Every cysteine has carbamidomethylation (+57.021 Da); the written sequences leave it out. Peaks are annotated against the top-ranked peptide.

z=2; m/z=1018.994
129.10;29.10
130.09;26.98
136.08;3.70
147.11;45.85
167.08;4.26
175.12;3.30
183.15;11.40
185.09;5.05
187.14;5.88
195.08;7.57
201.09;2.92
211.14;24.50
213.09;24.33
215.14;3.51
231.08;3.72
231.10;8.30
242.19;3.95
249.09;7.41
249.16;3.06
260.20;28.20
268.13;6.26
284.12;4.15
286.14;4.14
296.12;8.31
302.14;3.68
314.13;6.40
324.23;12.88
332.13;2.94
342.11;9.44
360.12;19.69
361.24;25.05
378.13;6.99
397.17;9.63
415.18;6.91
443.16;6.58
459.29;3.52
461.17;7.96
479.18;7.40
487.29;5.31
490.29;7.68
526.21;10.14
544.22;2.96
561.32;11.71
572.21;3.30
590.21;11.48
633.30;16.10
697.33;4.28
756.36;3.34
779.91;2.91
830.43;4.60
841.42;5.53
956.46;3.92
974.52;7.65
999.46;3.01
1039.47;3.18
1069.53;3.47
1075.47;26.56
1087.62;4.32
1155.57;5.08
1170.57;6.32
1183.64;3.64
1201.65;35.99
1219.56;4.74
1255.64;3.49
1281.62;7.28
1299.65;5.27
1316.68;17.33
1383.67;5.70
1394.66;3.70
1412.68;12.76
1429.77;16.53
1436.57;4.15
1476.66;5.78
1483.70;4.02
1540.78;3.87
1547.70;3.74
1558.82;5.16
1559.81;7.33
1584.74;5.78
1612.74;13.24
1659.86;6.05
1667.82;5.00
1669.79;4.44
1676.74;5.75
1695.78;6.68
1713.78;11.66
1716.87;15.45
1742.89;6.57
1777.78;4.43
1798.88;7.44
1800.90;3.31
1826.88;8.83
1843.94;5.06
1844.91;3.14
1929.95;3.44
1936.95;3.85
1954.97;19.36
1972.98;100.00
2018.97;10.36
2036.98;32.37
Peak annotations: 147.11 [y1]; 260.20 [y2]; 361.24 [y3]; 490.29 [y4]; 561.32 [y5]; 974.52 [y8]; 1087.62 [y9]; 1201.65 [y10]; 1316.68 [y11]; 1429.77 [y12]; 1558.82 [y13]; 779.91 [y13(2+)]; 1659.86 [y14]; 830.43 [y14(2+)]; 231.10 [b2]; 378.13 [b3]; 479.18 [b4]; 1219.56 [b10]; 1476.66 [b12]; 1547.70 [b13]; 1676.74 [b14]; 1777.78 [b15]; 129.10 [y1-H2O]; 130.09 [y1-NH3]; 242.19 [y2-H2O]; 1183.64 [y10-H2O]; 1299.65 [y11-NH3]; 1540.78 [y13-H2O]; 1742.89 [y15-CH4SO]; 1843.94 [y16-CH4SO]; 213.09 [b2-H2O]; 314.13 [b3-CH4SO]; 360.12 [b3-H2O]; 415.18 [b4-CH4SO]; 461.17 [b4-H2O]; 544.22 [b5-CH4SO]; 590.21 [b5-H2O]; 999.46 [b9-CH4SO]; 1155.57 [b10-CH4SO]; 1483.70 [b13-CH4SO]; 1612.74 [b14-CH4SO]; 1713.78 [b15-CH4SO]; 1826.88 [b16-CH4SO]; 2036.98 [prec]; 284.12 [internal AET-H2O]; 302.14 [internal AET]; 1559.81 [y13 iso1]
Top candidate: [+42.0106]-STM[+15.9949]TELDNLRQEAETLK (almost certain)
PTMs: acetylation on the N-terminus and oxidation on M3
Formula: C83H141N23O34S
Monoisotopic mass: 2035.9732 Da
Cleavages seen: 14 of 16
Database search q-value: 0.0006
Species: Spodoptera frugiperda
Order taken from the database: S1-T2, Q11-E12

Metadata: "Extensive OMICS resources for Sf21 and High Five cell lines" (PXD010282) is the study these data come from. Species listed for the study: Spodoptera frugiperda and Trichoplusia ni. Experimental condition: strain: Sf21; material: cells; extract: tryptic peptides, high pH reversed-phase prefractionated; method: MaxQuant Andromeda peak list, HCD FTMS. The protein sample was treated with trypsin for digestion. Charge deconvolution was applied to those fragments whose charge was readable.